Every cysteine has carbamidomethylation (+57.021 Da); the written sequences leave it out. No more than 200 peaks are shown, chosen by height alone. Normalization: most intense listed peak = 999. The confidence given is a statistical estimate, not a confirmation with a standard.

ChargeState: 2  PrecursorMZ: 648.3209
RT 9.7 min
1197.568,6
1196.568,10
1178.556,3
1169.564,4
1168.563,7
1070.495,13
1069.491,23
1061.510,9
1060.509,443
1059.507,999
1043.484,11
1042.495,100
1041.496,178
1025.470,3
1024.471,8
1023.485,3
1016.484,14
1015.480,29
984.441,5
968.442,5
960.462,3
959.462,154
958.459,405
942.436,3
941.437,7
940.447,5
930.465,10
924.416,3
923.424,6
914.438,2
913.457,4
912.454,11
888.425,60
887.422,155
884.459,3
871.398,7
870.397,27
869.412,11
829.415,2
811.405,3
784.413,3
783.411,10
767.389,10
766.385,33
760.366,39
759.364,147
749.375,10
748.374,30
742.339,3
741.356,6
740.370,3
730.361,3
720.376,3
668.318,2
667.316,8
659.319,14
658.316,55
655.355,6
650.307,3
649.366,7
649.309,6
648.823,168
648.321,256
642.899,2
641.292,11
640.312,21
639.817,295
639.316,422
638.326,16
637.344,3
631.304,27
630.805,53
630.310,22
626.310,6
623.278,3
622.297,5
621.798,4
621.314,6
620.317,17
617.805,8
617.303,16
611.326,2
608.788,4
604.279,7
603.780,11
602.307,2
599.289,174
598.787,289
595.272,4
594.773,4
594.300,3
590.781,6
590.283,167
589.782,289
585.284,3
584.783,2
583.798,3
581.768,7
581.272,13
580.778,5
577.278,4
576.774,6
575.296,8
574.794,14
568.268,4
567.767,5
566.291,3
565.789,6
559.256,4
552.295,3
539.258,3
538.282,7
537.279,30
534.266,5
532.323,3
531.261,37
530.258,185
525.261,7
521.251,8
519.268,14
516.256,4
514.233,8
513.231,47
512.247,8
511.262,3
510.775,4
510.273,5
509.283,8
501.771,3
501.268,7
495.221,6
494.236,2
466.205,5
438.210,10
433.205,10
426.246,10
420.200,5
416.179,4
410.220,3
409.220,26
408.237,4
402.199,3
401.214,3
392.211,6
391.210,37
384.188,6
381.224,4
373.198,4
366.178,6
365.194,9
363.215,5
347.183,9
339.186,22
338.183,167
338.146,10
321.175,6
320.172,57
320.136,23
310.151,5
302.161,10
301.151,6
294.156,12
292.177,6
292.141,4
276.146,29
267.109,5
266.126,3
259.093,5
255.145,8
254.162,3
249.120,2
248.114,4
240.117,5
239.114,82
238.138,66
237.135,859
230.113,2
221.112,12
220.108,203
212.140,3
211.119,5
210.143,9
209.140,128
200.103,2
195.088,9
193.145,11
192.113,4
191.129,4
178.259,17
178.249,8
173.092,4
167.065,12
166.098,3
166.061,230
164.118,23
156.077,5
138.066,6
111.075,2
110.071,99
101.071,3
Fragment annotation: y3 +REE at 433.205, y4 +P at 530.258, y5 +Q at 658.316, y6 +T at 759.364, y7 +Q at 887.422, y8 +A at 958.459, y9 +T at 1059.507, y10 +H at 1196.568, y10^2+ at 598.787, b2 +VH at 237.135, b3 +T at 338.183, b4 +A at 409.220, b5 +Q at 537.279, b6 +T at 638.326, b7 +Q at 766.385, b9^2+ +PR at 510.273, b10^2+ +E at 574.794, y2-H2O at 259.093, y3-NH3 at 416.179, y4-H2O at 512.247, y4-NH3 at 513.231, y5-NH3 at 641.292, y6-H2O at 741.356, y6-NH3 at 742.339, y7-H2O at 869.412, y7-NH3 at 870.397, y8-H2O at 940.447, y8-NH3 at 941.437, y9-H2O at 1041.496, y9-H2O^2+ at 521.251, y10-H2O at 1178.556, y10-H2O^2+ at 589.782, b3-H2O at 320.172, b4-H2O at 391.210, b5-H2O at 519.268, b6-H2O at 620.317, b7-H2O at 748.374, b9-H2O^2+ at 501.268, b10-H2O^2+ at 565.789, a2 at 209.140, a4 at 381.224, a5 at 509.283, precursor-H2O^2+ at 639.316, precursor^2+ at 648.321, internal TA at 173.092, internal AQ at 200.103, internal HT-CO at 211.119, internal QT at 230.113, internal HT at 239.114, internal PR at 254.162, internal HTA-H2O at 292.141, internal TAQ at 301.151, internal HTA at 310.151, internal TAQT at 402.199, internal HTAQ at 438.210, internal QPRE at 511.262, imm. Q at 101.071, imm. H at 110.071, imm. H isotope at 111.075, a2 isotope at 210.143, b2 isotope at 238.138, internal HT isotope at 240.117, b3-H2O isotope at 321.175, b3 isotope at 339.186, b4-H2O isotope at 392.211, b4 isotope at 410.220, b9-H2O^2+ isotope at 501.771, b9^2+ isotope at 510.775, y4-NH3 isotope at 514.233, y4 isotope at 531.261, b5 isotope at 538.282, b10-H2O^2+ isotope at 566.291, b10^2+ isotope at 575.296, y10-H2O^2+ isotope at 590.283, y10-H2O^2+ 2nd isotope at 590.781, y10^2+ isotope at 599.289, b6-H2O isotope at 621.314, precursor-H2O^2+ isotope at 639.817, precursor^2+ isotope at 648.823, y5 isotope at 659.319, b7-H2O isotope at 749.375, y6 isotope at 760.366, b7 isotope at 767.389, y7-NH3 isotope at 871.398, y7 isotope at 888.425, y8-NH3 isotope at 942.436, y8 isotope at 959.462, y8 2nd isotope at 960.462, y9-H2O isotope at 1042.495, y9 isotope at 1060.509, y9 2nd isotope at 1061.510, y10 isotope at 1197.568
Putative peptide: VHTAQTQPREE (99%)
Mods: none; Precursor mass error: +0.5 ppm; Measured neutral mass: 1294.627 Da; Residues the ladder does not order: none

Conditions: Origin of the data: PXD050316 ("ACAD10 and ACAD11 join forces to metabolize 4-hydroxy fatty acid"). Taxonomy: Homo sapiens. The sample: material: cell lysate affinity pull-down; extract: anti-HA pull-down. The protein sample was treated with Glu-C for digestion. Mass spectrometer: Orbitrap Fusion Lumos. Fragmentation method: HCD.